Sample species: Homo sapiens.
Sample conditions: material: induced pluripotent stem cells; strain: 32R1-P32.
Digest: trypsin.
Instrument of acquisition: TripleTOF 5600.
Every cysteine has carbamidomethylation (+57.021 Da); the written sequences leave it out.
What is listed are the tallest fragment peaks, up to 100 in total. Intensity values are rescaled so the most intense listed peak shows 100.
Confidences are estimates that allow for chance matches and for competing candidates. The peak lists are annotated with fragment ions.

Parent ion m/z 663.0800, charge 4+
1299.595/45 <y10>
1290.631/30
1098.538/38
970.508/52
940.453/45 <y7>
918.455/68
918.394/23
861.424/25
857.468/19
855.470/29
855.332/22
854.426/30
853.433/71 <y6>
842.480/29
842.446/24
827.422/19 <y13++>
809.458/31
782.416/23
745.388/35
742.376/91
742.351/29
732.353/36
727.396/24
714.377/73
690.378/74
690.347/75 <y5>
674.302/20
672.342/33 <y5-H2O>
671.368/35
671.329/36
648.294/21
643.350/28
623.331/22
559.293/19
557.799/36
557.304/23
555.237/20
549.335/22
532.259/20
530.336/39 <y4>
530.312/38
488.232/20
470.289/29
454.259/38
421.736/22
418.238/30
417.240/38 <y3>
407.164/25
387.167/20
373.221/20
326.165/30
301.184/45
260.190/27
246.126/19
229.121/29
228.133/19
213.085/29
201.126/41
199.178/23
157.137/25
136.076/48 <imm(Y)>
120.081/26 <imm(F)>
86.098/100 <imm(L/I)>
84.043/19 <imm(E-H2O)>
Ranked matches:
- ALIGQEGDPDLKLPDFSYCILER [90%]
PTMs: only the fixed ones; Chemical formula: C118H185N29O38S; Precursor error: -9.3 ppm; Bond coverage: 7 of 22; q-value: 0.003; Taxon: Homo sapiens; Observed mass: 2648.291 Da